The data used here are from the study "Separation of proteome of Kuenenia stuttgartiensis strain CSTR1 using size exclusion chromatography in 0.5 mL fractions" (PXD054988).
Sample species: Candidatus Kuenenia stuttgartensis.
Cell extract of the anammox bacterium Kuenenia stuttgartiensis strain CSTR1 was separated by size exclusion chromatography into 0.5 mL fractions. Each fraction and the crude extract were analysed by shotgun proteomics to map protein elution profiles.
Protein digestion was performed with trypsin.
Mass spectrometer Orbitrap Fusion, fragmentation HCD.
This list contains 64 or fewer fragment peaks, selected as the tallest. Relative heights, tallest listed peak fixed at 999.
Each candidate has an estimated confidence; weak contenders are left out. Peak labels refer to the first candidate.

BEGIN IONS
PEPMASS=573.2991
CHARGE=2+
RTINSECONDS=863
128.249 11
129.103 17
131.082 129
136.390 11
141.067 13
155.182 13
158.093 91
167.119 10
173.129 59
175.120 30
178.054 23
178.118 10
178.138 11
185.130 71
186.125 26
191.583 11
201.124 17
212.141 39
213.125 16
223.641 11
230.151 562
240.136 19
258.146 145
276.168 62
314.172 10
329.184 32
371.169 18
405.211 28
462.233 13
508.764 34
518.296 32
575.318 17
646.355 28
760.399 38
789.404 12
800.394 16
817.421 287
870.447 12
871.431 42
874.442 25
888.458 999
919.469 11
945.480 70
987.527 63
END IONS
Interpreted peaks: y8+ 888.458, a2+ 230.151, y7+ 817.421, b2+ 258.146, a1+ 131.082, y1-NH3+ 158.093, y9+ 987.527, y2+ 276.168, y8-NH3+ 871.431, y6+ 760.399, b3+ 329.184, y4+ 518.296, y1+ 175.120, y3+ 405.211, y5+ 646.355, b2-H2O+ 240.136, AGNQ internal 371.169, y7-NH3+ 800.394
What it could be:
- [Carbamidomethyl]-TVAGNQIETR - 80%